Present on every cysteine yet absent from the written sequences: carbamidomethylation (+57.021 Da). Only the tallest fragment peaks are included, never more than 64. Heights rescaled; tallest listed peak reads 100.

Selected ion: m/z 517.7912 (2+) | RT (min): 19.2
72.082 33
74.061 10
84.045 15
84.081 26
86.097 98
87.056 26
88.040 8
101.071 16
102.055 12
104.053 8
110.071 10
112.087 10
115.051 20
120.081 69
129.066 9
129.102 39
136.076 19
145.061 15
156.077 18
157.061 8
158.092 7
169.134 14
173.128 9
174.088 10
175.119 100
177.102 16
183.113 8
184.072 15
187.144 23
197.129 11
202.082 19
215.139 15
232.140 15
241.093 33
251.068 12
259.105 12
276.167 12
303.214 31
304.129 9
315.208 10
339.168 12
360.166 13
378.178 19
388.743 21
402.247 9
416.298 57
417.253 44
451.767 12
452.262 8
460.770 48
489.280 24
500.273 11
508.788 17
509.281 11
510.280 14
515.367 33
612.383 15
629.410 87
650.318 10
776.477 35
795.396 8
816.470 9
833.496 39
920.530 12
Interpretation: GGSGFNVLKR
Probability: 0.99
Mods: none
Share of listed intensity explained: 70%
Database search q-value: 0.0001
Protein: 5'-nucleotidase family protein (MXAN_2661, Q1D8Z3)
Species: Myxococcus xanthus
Fragment annotation:
72.082 33 Imm-V
74.061 10 ?
84.045 15 ?
84.081 26 Imm-K-NH3
86.097 98 Imm-L/I
87.056 26 a2
88.040 8 ?
101.071 16 ?
102.055 12 ?
104.053 8 ?
110.071 10 ?
112.087 10 Imm-R-NH3
115.051 20 b2
120.081 69 Imm-F
129.066 9 ?
129.102 39 ?
136.076 19 ?
145.061 15 internal GS
156.077 18 ?
157.061 8 ?
158.092 7 y1-NH3
169.134 14 ?
173.128 9 ?
174.088 10 a3
175.119 100 y1
177.102 16 ?
183.113 8 ?
184.072 15 b3-H2O
187.144 23 ?
197.129 11 ?
202.082 19 b3
215.139 15 ?
232.140 15 ?
241.093 33 b4-H2O
251.068 12 ?
259.105 12 b4
276.167 12 ?
303.214 31 y2
304.129 9 ?
315.208 10 y5 2+
339.168 12 ?
360.166 13 ?
378.178 19 ?
388.743 21 y6 2+
402.247 9 ?
416.298 57 y3
417.253 44 y7 2+
451.767 12 y8-H2O 2+
452.262 8 ?
460.770 48 y8 2+
489.280 24 y9 2+
500.273 11 ?
508.788 17 p-H2O 2+
509.281 11 p-NH3 2+
510.280 14 ?
515.367 33 y4
612.383 15 y5-NH3
629.410 87 y5
650.318 10 ?
776.477 35 y6
795.396 8 ?
816.470 9 y7-NH3
833.496 39 y7
920.530 12 y8

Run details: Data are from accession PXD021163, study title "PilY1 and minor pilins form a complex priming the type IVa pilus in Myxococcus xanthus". The sample material stems from Myxococcus xanthus DK 1622. Recorded for this sample: strain: DK1622 derivative. The peptides come from proteins digested with trypsin. The mass spectrometer used for acquisition was Q Exactive.